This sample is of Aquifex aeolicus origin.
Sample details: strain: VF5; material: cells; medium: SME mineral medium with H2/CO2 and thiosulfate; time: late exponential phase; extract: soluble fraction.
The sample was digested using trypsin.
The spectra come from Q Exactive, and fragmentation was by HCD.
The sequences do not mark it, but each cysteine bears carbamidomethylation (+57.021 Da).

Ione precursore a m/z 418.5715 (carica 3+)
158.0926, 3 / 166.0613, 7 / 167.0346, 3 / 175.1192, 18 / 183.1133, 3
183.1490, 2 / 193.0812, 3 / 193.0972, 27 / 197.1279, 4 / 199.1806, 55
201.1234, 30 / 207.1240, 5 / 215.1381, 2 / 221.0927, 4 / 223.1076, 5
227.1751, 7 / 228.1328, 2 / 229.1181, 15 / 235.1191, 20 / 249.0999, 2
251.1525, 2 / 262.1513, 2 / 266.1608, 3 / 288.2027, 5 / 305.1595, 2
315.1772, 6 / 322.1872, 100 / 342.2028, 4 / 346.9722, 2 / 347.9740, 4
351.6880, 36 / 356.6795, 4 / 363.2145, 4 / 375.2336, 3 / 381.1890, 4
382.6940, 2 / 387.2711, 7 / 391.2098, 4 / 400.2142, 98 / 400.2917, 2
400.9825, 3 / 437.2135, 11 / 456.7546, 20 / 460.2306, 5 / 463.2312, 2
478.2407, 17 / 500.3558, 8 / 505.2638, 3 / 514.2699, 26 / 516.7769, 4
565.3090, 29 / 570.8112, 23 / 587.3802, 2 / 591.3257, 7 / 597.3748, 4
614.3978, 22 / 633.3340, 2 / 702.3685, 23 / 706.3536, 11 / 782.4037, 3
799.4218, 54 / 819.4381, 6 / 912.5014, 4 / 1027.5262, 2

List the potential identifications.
{"LLDLPHKDFR": "99%"}

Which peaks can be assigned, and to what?
175.1192 -> y1, 322.1872 -> y2, 437.2135 -> y3, 565.3090 -> y4, 702.3685 -> y5, 351.6880 -> y5^2+, 799.4218 -> y6, 400.2142 -> y6^2+, 912.5014 -> y7, 456.7546 -> y7^2+, 1027.5262 -> y8, 514.2699 -> y8^2+, 570.8112 -> y9^2+, 227.1751 -> b2, 342.2028 -> b3, 158.0926 -> y1-NH3, 305.1595 -> y2-NH3, 391.2098 -> y6-H2O^2+, 505.2638 -> y8-H2O^2+, 199.1806 -> a2, 201.1234 -> int LD-CO, 207.1240 -> int PH-CO, 229.1181 -> int LD, 235.1191 -> int PH, 266.1608 -> int HK, 363.2145 -> int PHK, 381.1890 -> int HKD, 463.2312 -> int DLPH, 478.2407 -> int PHKD

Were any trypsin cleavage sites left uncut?
Yes, 1: after K7.

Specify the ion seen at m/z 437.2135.
The peak at m/z 437.2135 belongs to y3, i.e. the last 3 residues (DFR), charge 1+.

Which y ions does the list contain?
y1, y2, y3, y4, y5, y6, y7, y8 and y9.